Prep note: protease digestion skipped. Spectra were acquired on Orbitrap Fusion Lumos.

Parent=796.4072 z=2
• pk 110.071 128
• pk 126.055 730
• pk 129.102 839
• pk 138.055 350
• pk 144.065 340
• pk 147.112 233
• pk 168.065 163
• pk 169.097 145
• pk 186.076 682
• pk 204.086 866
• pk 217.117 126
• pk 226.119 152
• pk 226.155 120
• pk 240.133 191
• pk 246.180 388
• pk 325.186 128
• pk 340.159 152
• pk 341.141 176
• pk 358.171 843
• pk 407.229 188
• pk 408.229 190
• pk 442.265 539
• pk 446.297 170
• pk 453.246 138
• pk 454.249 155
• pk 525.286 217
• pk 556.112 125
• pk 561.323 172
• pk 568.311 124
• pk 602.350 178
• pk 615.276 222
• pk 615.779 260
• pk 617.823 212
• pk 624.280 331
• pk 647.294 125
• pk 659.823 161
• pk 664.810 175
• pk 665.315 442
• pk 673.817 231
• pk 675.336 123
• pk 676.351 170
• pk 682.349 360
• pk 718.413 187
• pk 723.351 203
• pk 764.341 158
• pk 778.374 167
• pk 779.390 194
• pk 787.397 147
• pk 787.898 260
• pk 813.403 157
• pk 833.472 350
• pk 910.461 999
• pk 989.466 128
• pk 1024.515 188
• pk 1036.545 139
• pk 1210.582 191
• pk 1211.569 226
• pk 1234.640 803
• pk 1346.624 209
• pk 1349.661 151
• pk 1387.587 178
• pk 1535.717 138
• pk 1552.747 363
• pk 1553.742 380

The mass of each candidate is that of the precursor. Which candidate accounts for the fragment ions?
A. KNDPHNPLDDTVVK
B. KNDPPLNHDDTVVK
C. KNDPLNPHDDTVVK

It's C: KNDPLNPHDDTVVK.

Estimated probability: 99%
Explained peaks:
* 110.071 = immonium H
* 129.102 = y1-H2O+
* 147.112 = y1+
* 226.119 = b2-NH3+
* 246.180 = y2+
* 325.186 = internal-PLN
* 340.159 = b3-H2O+
* 341.141 = b3-NH3+
* 358.171 = b3+
* 446.297 = y4+
* 561.323 = y5+
* 568.311 = b5+
* 615.276 = b11-H2O++
* 615.779 = b11-NH3++
* 617.823 = y11++
* 624.280 = b11++
* 664.810 = b12-H2O++
* 665.315 = b6-NH3+
* 673.817 = b12++
* 675.336 = y12++
* 676.351 = y6+
* 682.349 = b6+
* 723.351 = b13++
* 787.397 = precursor-H2O++
* 787.898 = precursor-NH3++
* 813.403 = y7+
* 910.461 = y8+
* 1024.515 = y9+
* 1234.640 = y11+
* 1346.624 = b12+
* 1349.661 = y12+